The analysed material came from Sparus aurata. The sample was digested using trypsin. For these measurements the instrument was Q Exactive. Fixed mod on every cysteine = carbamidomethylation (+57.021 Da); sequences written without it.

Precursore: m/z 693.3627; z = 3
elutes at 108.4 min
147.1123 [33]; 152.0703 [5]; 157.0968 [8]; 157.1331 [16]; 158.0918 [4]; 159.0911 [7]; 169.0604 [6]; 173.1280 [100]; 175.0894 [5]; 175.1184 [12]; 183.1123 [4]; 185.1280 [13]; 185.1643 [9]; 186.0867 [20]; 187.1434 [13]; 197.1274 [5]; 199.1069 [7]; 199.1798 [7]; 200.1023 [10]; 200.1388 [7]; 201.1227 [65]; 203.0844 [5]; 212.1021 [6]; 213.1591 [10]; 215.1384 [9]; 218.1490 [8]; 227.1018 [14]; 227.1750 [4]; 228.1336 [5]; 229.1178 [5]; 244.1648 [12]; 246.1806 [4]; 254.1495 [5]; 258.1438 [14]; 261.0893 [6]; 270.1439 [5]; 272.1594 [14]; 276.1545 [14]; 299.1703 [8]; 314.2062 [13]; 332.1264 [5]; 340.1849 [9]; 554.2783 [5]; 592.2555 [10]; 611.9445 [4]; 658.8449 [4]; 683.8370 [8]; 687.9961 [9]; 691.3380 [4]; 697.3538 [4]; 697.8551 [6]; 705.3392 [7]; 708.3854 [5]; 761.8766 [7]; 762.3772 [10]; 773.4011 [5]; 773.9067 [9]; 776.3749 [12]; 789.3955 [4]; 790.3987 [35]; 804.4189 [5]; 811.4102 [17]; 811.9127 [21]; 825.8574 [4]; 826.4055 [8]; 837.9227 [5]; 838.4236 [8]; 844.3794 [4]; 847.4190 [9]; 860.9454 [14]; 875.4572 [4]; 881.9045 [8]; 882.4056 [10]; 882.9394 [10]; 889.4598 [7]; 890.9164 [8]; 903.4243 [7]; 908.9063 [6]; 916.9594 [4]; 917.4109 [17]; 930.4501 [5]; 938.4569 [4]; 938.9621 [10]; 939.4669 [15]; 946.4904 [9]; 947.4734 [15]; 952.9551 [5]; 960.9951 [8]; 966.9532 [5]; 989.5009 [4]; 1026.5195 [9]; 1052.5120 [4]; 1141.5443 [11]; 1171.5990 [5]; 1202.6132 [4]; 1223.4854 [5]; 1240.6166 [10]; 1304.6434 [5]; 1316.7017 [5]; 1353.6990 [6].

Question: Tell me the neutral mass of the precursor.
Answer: 2077.066 Da; that is (m/z − 1.00728) times 3.

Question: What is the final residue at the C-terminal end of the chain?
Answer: Lysine, K.

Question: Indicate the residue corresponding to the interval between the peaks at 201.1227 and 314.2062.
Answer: They sit 113.0835 apart, and that matches leucine or isoleucine (L/I) (residue mass 113.0841).

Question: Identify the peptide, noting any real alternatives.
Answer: {"SLIANPELVDHLALSNDEK": "99%"}

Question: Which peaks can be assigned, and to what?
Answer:
147.1123	y_1+
173.1280	a_2+
183.1123	b_2-H2O+
201.1227	b_2+
254.1495	int. ALS-H2O
258.1438	y_2-H2O+
272.1594	int. ALS
276.1545	y_2+
299.1703	int. IAN
314.2062	b_3+
340.1849	int. PEL
554.2783	int. PELVD
592.2555	y_5+
691.3380	int. PELVDH
705.3392	y_6+
776.3749	y_7+
790.3987	y_14++
847.4190	y_15++
882.9394	y_16++
889.4598	y_8+
1026.5195	y_9+
1141.5443	y_10+
1171.5990	b_11-H2O+
1240.6166	y_11+
1353.6990	y_12+

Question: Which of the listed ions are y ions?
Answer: y1, y2, y5, y6, y7, y8, y9, y10, y11, y12, y14, y15 and y16.